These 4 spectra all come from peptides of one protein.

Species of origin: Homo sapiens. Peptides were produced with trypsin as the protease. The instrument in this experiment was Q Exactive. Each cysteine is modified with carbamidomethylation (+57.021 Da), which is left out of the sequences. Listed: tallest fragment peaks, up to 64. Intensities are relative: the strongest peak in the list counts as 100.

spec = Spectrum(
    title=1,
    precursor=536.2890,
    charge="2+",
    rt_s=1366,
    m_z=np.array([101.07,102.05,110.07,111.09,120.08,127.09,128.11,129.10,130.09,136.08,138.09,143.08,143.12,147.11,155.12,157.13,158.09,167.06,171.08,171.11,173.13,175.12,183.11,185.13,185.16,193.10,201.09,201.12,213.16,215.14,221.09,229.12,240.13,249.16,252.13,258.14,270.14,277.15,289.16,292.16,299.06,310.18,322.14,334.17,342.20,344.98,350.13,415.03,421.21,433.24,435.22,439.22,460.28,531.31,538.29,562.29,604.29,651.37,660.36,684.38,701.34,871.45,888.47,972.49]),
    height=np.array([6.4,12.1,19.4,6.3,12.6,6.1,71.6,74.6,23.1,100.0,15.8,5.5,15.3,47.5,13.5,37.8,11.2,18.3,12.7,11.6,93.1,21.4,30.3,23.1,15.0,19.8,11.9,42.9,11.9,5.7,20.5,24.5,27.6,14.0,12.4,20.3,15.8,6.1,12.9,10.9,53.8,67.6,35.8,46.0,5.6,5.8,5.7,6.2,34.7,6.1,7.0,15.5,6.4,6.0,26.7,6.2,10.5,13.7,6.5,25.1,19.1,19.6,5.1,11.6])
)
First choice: VTGYIVEYK, 0.99
Identified fragments: 136.08 -> imm Y | 173.13 -> a2 | 129.10 -> y1-H2O | 310.18 -> y2 | 147.11 -> y1 | 334.17 -> internal-GYI | 201.12 -> b2 | 322.14 -> internal-TGY | 421.21 -> b4 | 183.11 -> b2-H2O | 240.13 -> b3-H2O | 538.29 -> y4 | 229.12 -> internal-VE | 130.09 -> y1-NH3 | 221.09 -> internal-GY | 258.14 -> b3 | 193.10 -> internal-GY-CO | 871.45 -> y7 | 439.22 -> y3 | 185.16 -> internal-IV-CO | 249.16 -> internal-YI-CO | 651.37 -> y5 | 102.05 -> imm E | 213.16 -> internal-IV | 972.49 -> y8 | 292.16 -> y2-H2O | 435.22 -> internal-TGYI | 433.24 -> internal-GYIV | 277.15 -> internal-YI | 342.20 -> internal-IVE

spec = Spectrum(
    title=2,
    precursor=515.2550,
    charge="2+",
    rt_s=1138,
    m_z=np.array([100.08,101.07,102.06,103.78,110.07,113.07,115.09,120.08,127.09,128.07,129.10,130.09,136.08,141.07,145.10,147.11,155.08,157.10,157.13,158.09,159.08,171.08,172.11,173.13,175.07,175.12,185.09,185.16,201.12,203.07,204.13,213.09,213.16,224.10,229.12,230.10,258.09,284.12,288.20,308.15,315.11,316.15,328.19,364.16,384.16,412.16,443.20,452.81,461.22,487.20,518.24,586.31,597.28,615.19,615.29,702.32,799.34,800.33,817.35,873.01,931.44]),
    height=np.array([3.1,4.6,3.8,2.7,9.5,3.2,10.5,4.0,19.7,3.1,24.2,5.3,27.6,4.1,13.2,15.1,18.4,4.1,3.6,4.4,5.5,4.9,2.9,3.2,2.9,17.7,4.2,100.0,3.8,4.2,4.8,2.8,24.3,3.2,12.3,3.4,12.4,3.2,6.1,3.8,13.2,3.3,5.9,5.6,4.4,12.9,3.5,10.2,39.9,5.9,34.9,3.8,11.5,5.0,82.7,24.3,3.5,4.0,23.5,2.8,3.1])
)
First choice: VLDSPGPCGK, 0.99
Identified fragments: 185.16 -> a2 | 615.29 -> y6 | 461.22 -> y4 | 518.24 -> y5 | 213.16 -> b2 | 702.32 -> y7 | 129.10 -> y1-H2O | 817.35 -> y8 | 127.09 -> internal-PG-CO | 155.08 -> internal-PG | 147.11 -> y1 | 315.11 -> internal-GPC | 412.16 -> internal-PGPC | 258.09 -> internal-PC | 229.12 -> internal-LD | 328.19 -> b3 | 364.16 -> y3 | 130.09 -> y1-NH3 | 204.13 -> y2 | 203.07 -> internal-DS | 185.09 -> internal-SP | 157.10 -> internal-SP-CO | 800.33 -> y8-NH3 | 308.15 -> y6++ | 201.12 -> internal-LD-CO | 799.34 -> y8-H2O | 443.20 -> y4-H2O | 230.10 -> internal-PC-CO | 316.15 -> internal-LDS | 175.07 -> internal-DS-CO

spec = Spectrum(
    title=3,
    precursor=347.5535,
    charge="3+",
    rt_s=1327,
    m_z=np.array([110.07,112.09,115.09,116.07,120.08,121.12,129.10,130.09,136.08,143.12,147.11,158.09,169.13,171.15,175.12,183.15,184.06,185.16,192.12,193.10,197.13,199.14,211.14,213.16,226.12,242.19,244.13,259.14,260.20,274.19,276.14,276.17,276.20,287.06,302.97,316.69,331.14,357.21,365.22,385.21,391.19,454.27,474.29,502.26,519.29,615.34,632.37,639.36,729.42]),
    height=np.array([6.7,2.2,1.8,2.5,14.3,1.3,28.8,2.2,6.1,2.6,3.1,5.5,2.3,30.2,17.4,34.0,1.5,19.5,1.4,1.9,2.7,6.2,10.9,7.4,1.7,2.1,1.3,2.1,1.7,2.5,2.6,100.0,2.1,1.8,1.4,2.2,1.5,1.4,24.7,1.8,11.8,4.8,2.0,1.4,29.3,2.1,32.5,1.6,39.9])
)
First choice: IVVPLKDTR, 0.99
Identified fragments: 276.17 -> y2 | 729.42 -> y6 | 183.15 -> internal-PL-CO | 632.37 -> y5 | 171.15 -> internal-VV-CO | 519.29 -> y4 | 365.22 -> y6++ | 185.16 -> a2 | 175.12 -> y1 | 391.19 -> y3 | 211.14 -> internal-PL | 213.16 -> b2 | 199.14 -> internal-VV | 158.09 -> y1-NH3 | 454.27 -> internal-PLKD | 197.13 -> internal-VP | 169.13 -> internal-VP-CO | 316.69 -> y5++ | 112.09 -> imm R-NH3 | 259.14 -> y2-NH3 | 615.34 -> y5-NH3 | 242.19 -> internal-LK | 502.26 -> y4-NH3 | 244.13 -> internal-KD

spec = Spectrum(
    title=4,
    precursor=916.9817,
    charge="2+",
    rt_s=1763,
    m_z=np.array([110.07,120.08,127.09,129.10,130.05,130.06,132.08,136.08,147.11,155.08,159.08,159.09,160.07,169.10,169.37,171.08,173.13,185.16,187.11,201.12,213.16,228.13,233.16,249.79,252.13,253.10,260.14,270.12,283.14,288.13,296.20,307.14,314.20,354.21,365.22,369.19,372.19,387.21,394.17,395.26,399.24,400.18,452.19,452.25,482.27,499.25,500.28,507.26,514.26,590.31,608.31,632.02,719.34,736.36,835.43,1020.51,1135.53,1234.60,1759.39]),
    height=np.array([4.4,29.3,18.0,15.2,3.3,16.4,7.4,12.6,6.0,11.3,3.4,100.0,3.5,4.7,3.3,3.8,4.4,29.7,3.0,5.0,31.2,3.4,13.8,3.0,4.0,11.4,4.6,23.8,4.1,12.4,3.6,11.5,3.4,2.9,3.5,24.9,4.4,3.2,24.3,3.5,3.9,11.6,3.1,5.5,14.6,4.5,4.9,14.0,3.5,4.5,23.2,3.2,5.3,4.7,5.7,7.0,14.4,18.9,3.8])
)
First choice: LVWTVVDANVQTLSCK, 0.99
Identified fragments: 159.09 -> imm W | 213.16 -> b2 | 185.16 -> a2 | 394.17 -> y3 | 270.12 -> internal-WT-H2O | 608.31 -> y5 | 1234.60 -> y11 | 129.10 -> y1-H2O | 482.27 -> b4-H2O | 1135.53 -> y10 | 507.26 -> y4 | 288.13 -> internal-WT | 400.18 -> internal-VDAN | 307.14 -> y2 | 1020.51 -> y9 | 147.11 -> y1 | 835.43 -> y7 | 719.34 -> y6-NH3 | 201.12 -> internal-TV | 500.28 -> b4 | 736.36 -> y6 | 260.14 -> internal-WT-CO | 173.13 -> internal-TV-CO | 399.24 -> b3 | 228.13 -> internal-VQ

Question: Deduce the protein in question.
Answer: Titin (TTN, Q8WZ42).